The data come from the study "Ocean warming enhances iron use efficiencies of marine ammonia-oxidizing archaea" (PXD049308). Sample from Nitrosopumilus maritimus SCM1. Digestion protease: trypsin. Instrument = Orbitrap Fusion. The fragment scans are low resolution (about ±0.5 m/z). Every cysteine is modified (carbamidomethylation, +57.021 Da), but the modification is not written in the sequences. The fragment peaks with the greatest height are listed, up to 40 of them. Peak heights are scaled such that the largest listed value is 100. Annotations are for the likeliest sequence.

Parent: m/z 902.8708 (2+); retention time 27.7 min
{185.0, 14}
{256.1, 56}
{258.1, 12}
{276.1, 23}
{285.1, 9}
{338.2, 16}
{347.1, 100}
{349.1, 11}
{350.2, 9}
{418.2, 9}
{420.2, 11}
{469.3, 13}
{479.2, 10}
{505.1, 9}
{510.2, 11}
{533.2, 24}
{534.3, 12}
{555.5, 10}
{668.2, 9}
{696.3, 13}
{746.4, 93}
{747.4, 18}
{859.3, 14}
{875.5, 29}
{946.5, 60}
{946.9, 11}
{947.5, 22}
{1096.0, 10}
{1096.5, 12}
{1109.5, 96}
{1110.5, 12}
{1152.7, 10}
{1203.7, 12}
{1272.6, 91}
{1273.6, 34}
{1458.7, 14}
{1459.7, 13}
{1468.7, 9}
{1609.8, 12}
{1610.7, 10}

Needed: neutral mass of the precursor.
Applying (m/z − 1.00728) × 2 yields 1803.727 Da.

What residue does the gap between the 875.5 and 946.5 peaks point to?
The spacing comes out at 71.0. That corresponds to alanine (A), residue mass 71.0.

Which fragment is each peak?
- 349.1: y3
- 420.2: y4
- 746.4: y7
- 875.5: y8
- 946.5: y9
- 1109.5: y10
- 555.5: y10 2+
- 1272.6: y11
- 1458.7: y12
- 276.1: b2
- 347.1: b3
- 533.2: b4
- 696.3: b5
- 859.3: b6
- 258.1: b2-H2O
- 505.1: a4
- 668.2: a5
- 534.3: b4 M+1
- 747.4: y7 M+1
- 1110.5: y10 M+1
- 1273.6: y11 M+1
- 1459.7: y12 M+1

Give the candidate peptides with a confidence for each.
DCAWYYAEPNDAAMK - firm, 99%